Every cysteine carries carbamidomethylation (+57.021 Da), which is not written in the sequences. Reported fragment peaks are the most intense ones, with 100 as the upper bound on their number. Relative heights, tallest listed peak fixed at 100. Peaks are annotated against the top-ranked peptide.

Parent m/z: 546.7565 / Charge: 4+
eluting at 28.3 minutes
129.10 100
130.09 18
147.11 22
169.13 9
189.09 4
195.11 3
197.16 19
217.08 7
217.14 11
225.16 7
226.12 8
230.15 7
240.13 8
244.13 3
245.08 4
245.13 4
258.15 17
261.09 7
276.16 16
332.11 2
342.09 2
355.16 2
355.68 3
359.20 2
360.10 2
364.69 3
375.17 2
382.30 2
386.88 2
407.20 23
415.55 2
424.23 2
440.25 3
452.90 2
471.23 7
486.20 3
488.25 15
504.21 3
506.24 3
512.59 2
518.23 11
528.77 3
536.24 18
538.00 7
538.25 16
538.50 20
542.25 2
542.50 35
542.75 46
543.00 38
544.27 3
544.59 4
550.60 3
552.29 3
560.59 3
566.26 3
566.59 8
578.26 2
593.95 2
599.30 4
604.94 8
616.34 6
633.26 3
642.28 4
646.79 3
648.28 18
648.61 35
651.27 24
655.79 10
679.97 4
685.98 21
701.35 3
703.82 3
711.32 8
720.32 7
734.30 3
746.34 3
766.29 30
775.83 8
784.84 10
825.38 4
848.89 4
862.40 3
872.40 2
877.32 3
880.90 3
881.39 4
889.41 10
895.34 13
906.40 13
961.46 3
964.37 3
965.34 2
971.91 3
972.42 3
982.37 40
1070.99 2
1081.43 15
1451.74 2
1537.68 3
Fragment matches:
147.11,y1 +K
276.16,y2 +E
407.20,y3 +M
536.24,y4 +E
651.27,y5 +D
766.29,y6 +D
895.34,y7 +E
982.37,y8 +S
1081.43,y9 +V
655.79,y11²⁺ +TK
720.32,y12²⁺ +E
784.84,y13²⁺ +E
848.89,y14²⁺ +K
566.26,y14³⁺
906.40,y15²⁺ +D
971.91,y16²⁺ +M
648.28,y16³⁺
685.98,y17³⁺ +I
488.25,b4
616.34,b5 +K
552.29,b9²⁺
889.41,b15²⁺
679.97,b17³⁺ +ME
129.10,y1-H2O
130.09,y1-NH3
258.15,y2-H2O
518.23,y4-H2O
633.26,y5-H2O
877.32,y7-H2O
965.34,y8-NH3
646.79,y11-H2O²⁺
711.32,y12-H2O²⁺
775.83,y13-H2O²⁺
225.16,b2-NH3
471.23,b4-NH3
364.69,b6-NH3²⁺
701.35,b12-NH3²⁺
880.90,b15-NH3²⁺
542.25,parent-H2O⁴⁺
542.50,parent-NH3⁴⁺
189.09,internal SE-CO
217.08,internal SE
217.14,internal IM-CO
230.15,internal TK
244.13,internal DK
245.08,internal ED
245.13,internal IM
261.09,internal EM
332.11,internal SED
342.09,internal EDD-H2O
360.10,internal EDD
375.17,internal MDK
504.21,internal MDKE
542.75,parent-NH3⁴⁺ M+1
543.00,parent-NH3⁴⁺ M+2
648.61,y16³⁺ M+1
881.39,b15-NH3²⁺ M+1
Candidates:
1. KIMDKEETKVSEDDEMEK - 0.99
Mods: none; Formula: C89H150N22O37S2; Theoretical neutral mass: 2182.9974 Da; Precursor error: -0.2 ppm; Share of listed intensity explained: 79%; Cleavages seen: 16 of 17; Neutral mass: 2182.997 Da

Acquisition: Origin (species): Homo sapiens. Precursor fragmentation: HCD.